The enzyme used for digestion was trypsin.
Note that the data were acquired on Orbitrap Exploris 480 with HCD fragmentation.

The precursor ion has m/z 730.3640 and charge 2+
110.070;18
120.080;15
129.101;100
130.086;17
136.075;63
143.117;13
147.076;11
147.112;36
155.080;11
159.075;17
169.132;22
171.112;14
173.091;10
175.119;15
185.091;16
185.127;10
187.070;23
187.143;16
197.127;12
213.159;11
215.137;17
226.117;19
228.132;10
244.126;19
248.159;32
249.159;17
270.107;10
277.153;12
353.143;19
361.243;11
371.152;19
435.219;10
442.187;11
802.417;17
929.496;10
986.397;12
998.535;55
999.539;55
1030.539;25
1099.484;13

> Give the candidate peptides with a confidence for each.
GEDKTEYYLLTK (confidence 0.90)

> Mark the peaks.
m/z 147.112: y1
m/z 248.159: y2
m/z 361.243: y3
m/z 929.496: y7
m/z 1030.539: y8
m/z 187.070: b2
m/z 986.397: b8
m/z 1099.484: b9
m/z 129.101: y1-H2O
m/z 130.086: y1-NH3
m/z 159.075: a2
m/z 136.075: Imm-Y

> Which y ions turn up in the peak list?
y1, y2, y3, y7 and y8.

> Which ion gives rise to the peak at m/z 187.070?
m/z: 187.070 | Ion: b2 | Description: the first 2 residues (GE), charge 1+

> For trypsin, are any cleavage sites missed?
1, C-terminal to K4.

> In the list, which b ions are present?
b2, b8 and b9.